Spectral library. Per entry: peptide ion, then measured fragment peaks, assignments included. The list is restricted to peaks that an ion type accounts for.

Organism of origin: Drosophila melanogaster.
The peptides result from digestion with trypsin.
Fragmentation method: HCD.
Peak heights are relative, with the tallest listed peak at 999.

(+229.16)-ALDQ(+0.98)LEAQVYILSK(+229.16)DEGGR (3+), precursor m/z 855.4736
136.076 ... 715 = imm(Y), 175.119 ... 280 = y1, 230.171 ... 999 = tag ion, 273.213 ... 131 = a1, 289.162 ... 193 = y3, 301.208 ... 282 = b1
418.206 ... 281 = y4, 529.318 ... 326 = b3, 658.362 ... 464 = b4, 771.448 ... 231 = b5, 900.489 ... 334 = b6, 971.532 ... 179 = b7
1090.609 ... 155 = y8, 1099.590 ... 205 = b8, 1185.690 ... 131 = y9-H2O, 1366.758 ... 336 = y10
Match probability: 99%

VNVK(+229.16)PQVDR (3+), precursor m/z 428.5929
112.087 ... 50 = imm(R-NH3), 158.093 ... 53 = y1-NH3, 175.119 ... 451 = y1, 186.124 ... 124 = a2, 197.093 ... 138 = b2-NH3, 198.124 ... 57 = internal PQ-CO
214.119 ... 422 = b2, 226.119 ... 231 = internal PQ, 230.171 ... 999 = tag ion, 273.120 ... 70 = y2-NH3, 290.147 ... 39 = y2, 307.667 ... 40 = y5 2+
325.188 ... 57 = internal PQV, 389.215 ... 63 = y3, 440.215 ... 47 = internal PQVD, 455.319 ... 36 = internal K(+229.16)P, 457.335 ... 84 = internal VK(+229.16), 486.297 ... 147 = y6 2+
500.248 ... 56 = y4-NH3, 517.274 ... 96 = y4, 535.831 ... 59 = y7 2+, 571.378 ... 192 = internal NVK(+229.16), 592.853 ... 65 = y8 2+, 597.300 ... 63 = y5-NH3
614.327 ... 622 = y5
Match probability: 99%

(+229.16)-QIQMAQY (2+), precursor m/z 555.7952
101.072 ... 233 = imm(Q), 104.053 ... 135 = imm(M), 136.076 ... 336 = imm(Y), 182.081 ... 269 = y1, 230.170 ... 299 = tag ion, 292.129 ... 170 = y2-H2O
293.113 ... 144 = y2-NH3, 330.233 ... 210 = a1, 358.229 ... 974 = b1, 443.318 ... 149 = a2, 471.313 ... 626 = b2, 571.378 ... 190 = a3
599.372 ... 999 = b3, 702.418 ... 70 = a4, 730.413 ... 149 = b4
Match probability: 95%